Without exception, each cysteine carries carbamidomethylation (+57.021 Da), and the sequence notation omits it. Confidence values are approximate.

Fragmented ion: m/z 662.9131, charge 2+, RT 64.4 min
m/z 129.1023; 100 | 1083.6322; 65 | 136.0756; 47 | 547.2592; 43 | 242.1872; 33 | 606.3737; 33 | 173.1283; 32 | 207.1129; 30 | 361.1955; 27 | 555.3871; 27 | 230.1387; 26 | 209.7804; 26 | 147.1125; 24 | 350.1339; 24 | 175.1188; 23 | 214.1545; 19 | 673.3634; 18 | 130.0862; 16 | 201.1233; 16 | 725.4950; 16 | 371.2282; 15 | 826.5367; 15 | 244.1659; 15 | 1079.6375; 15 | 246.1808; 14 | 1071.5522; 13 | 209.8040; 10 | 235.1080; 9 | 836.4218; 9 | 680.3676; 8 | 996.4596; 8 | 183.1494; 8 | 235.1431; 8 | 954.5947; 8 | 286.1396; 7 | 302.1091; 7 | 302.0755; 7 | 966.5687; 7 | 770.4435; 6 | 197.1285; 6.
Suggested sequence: IKEQTGLPVLVK
Chance of being right: 99%
Runners-up: none found
Modifications: none
Theoretical neutral mass: 1323.8126 Da
Matched intensity: 47%
Bond coverage: 9 of 11
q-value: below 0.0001
Source protein: L-lactate oxidase (BSQ49_03680, A0A3S6QN66)
Position in protein: 231-242
Species: Liquorilactobacillus hordei
Measured neutral mass: 1323.812 Da
Stretches of unproven order: G6-L7, P8-V9
Fragment matches: 147.1125 = y1 | 246.1808 = y2 | 555.3871 = y5 | 725.4950 = y7 | 826.5367 = y8 | 954.5947 = y9 | 1083.6322 = y10 | 606.3737 = y11²⁺ | 242.1872 = b2 | 371.2282 = b3 | 770.4435 = b7 | 966.5687 = b9 | 1079.6375 = b10 | 129.1023 = y1-H2O | 130.0862 = y1-NH3

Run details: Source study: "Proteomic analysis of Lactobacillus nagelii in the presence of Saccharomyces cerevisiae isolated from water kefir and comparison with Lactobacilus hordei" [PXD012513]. Sample conditions: organism: Liquorilactobacillus hordei; strain: TMW 1.1822; material: whole culture cells; treatment: none (single culture); time: 10 hour; medium: water kefir medium. Digestion was done with trypsin. The spectra come from Q Exactive HF, and fragmentation was by HCD.